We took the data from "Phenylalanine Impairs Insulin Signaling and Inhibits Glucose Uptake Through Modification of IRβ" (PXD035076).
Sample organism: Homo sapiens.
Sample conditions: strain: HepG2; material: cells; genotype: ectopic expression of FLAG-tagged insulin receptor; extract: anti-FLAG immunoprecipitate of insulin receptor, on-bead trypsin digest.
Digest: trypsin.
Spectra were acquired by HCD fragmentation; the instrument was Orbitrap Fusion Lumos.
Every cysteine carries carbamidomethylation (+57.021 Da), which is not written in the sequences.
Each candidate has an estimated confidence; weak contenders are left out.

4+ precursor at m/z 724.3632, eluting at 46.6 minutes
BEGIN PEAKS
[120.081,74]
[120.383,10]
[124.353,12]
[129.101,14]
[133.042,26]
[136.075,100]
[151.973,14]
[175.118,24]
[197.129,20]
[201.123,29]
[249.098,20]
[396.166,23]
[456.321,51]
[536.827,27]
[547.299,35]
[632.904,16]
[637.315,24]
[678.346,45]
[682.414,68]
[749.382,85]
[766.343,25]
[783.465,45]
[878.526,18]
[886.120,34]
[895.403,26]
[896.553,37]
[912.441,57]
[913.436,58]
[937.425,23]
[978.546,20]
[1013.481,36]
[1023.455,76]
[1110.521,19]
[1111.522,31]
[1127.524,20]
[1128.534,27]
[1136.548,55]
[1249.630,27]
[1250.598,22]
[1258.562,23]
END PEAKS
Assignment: [Gln->pyro-Glu]-QHFIQEEQILEIDCTMLTPEPVLK, probability 99%
Monoisotopic mass: 2893.4242 Da
Share of listed intensity explained: 44%
Cleavages seen: 12 of 23
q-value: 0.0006
Residues whose order the peaks leave open: Q1-H2, I4-Q5, E11-M16, P19-E20, P21-K24
Annotation:
BEGIN PEAKS
[120.081,74] (Imm-F)
[120.383,10] (?)
[124.353,12] (?)
[129.101,14] (?)
[133.042,26] (Imm-C(cam))
[136.075,100] (?)
[151.973,14] (?)
[175.118,24] (?)
[197.129,20] (int(PV))
[201.123,29] (?)
[249.098,20] (b2+)
[396.166,23] (b3+)
[456.321,51] (y4+)
[536.827,27] (?)
[547.299,35] (?)
[632.904,16] (?)
[637.315,24] (b5+)
[678.346,45] (?)
[682.414,68] (y6+)
[749.382,85] (?)
[766.343,25] (b6+)
[783.465,45] (y7+)
[878.526,18] (y8-H2O+)
[886.120,34] (?)
[895.403,26] (b7+)
[896.553,37] (y8+)
[912.441,57] (?)
[913.436,58] (?)
[937.425,23] (?)
[978.546,20] (?)
[1013.481,36] (?)
[1023.455,76] (b8+)
[1110.521,19] (?)
[1111.522,31] (?)
[1127.524,20] (?)
[1128.534,27] (?)
[1136.548,55] (b9+)
[1249.630,27] (b10+)
[1250.598,22] (?)
[1258.562,23] (?)
END PEAKS